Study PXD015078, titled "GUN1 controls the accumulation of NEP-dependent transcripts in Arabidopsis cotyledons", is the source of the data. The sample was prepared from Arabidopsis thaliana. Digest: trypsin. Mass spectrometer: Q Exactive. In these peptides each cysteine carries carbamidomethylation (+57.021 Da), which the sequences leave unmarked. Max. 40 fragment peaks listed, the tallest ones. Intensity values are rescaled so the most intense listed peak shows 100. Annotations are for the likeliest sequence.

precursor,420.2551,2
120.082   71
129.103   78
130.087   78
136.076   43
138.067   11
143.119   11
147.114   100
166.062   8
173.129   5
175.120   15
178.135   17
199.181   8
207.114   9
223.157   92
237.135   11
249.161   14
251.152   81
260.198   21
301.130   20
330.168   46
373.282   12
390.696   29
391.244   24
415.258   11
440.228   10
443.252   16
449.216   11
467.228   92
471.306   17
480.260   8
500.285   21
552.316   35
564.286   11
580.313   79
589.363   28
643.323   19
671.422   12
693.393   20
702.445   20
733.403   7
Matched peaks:
| m/z | ion |
|---|---|
| 129.103 | y1-H2O |
| 130.087 | y1-NH3 |
| 147.114 | y1 |
| 223.157 | a2 |
| 251.152 | b2 |
| 260.198 | y2 |
| 330.168 | internal ITD |
| 373.282 | y3 |
| 443.252 | internal ITDL |
| 449.216 | b4-H2O |
| 467.228 | b4 |
| 552.316 | a5 |
| 580.313 | b5 |
| 589.363 | y5 |
| 693.393 | b6 |
| 702.445 | y6 |
Interpretation: HITDLIK
Confidence: secure
Competing matches: none
Mods: none; Formula: C38H66N10O11; Monoisotopic mass: 838.4913 Da; Matched intensity: 66%; Bond coverage: 5 of 6